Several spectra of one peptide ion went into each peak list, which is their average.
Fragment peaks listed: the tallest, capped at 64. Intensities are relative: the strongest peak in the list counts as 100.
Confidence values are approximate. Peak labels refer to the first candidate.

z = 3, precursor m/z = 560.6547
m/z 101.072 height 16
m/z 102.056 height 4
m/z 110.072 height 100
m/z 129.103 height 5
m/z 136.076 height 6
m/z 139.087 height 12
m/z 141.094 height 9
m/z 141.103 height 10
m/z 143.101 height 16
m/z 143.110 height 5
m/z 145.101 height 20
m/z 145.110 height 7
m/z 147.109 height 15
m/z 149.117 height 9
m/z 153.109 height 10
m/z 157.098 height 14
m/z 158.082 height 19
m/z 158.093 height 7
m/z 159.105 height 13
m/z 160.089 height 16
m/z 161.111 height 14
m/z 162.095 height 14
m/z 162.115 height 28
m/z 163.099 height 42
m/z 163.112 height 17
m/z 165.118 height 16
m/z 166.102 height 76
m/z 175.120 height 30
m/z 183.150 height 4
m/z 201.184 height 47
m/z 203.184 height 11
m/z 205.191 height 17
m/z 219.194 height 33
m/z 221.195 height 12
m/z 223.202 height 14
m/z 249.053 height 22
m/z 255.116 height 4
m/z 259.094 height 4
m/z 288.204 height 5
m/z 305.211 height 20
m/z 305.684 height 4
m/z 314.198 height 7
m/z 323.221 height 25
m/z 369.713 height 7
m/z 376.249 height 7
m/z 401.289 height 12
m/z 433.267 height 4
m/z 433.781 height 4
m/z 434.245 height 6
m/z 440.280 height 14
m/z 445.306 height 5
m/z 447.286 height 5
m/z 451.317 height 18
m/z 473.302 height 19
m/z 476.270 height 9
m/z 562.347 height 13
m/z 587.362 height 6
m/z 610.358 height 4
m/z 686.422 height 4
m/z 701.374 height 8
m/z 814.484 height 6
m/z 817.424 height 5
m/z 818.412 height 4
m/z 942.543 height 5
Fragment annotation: y1 (175.120) | y2 (288.204) | y3 (401.289) | y5 (587.362) | y6 (686.422) | y7 (814.484) | y8 (942.543) | b2 (473.302) | b3 (610.358) | b3^2 (305.684) | b4^2 (369.713) | y1-NH3 (158.093) | a2 (445.306) | immonium Q (101.072) | immonium H (110.072) | intact tag (305.211)
Ranking:
1) [iTRAQ8plex]-PAHQQQVADILR 0.99
Modified residues: an iTRAQ 8-plex tag on the N-terminus | Calculated monoisotopic mass: 1678.9422 Da | Share of listed intensity explained: 26% | Source protein: Fumarate hydratase class I, aerobic (fumA, P0AC33) | Protein positions: 64-75

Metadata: The biological source of the sample is Escherichia coli. Tandem mass spectra were obtained by HCD.